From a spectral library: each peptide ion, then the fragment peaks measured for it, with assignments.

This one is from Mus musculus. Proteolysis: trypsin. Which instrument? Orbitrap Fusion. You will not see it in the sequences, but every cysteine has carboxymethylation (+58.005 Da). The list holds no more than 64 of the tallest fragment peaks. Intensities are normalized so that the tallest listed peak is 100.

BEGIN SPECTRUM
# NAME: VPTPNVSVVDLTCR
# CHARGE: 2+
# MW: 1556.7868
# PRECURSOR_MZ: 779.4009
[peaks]
169.13 [14] [a2],
171.11 [8] [int. PT-CO],
175.12 [3] [y1],
181.10 [3] [int. PT-H2O],
186.12 [2],
197.13 [23] [b2],
199.11 [16] [int. PT],
212.10 [21] [int. PN],
229.12 [3] [int. DL],
254.15 [6],
280.17 [2] [b3-H2O],
283.18 [3],
295.14 [6] [int. TPN-H2O],
298.18 [20] [b3],
311.17 [16] [int. PNV],
313.15 [2] [int. TPN],
380.20 [3],
384.23 [2],
398.21 [3] [int. PNVS],
412.22 [3] [int. TPNV],
437.18 [4] [y3],
479.27 [4],
492.25 [2] [b5-NH3],
497.28 [3] [int. PNVSV],
509.28 [7] [b5],
550.27 [28] [y4],
580.35 [5] [a6],
591.32 [2] [b6-NH3],
596.34 [2] [int. PNVSVV],
608.35 [4] [b6],
621.82 [3] [y11-H2O++],
622.31 [6] [y11-NH3++],
630.82 [68] [y11++],
665.30 [15] [y5],
672.34 [21] [y12-H2O++],
677.36 [2] [b7-H2O],
681.35 [13] [y12++],
695.38 [2] [b7],
699.42 [2],
711.37 [3],
720.87 [3] [y13-H2O++],
721.37 [3] [y13-NH3++],
729.87 [17] [y13++],
757.39 [2],
757.89 [2],
764.37 [31] [y6],
770.40 [6] [parent-H2O++],
770.90 [8] [parent-NH3++],
794.44 [2] [b8],
863.44 [22] [y7],
950.47 [81] [y8],
1008.55 [7] [b10],
1049.54 [29] [y9],
1146.56 [3] [y10-NH3],
1163.58 [21] [y10],
1174.55 [2],
1243.61 [3] [y11-NH3],
1260.63 [100] [y11],
1317.66 [4],
1343.67 [2] [y12-H2O],
1361.68 [32] [y12],
1371.66 [2],
1458.74 [3] [y13],
1459.73 [3] [y13 iso1]
END SPECTRUM
Certainty: 0.99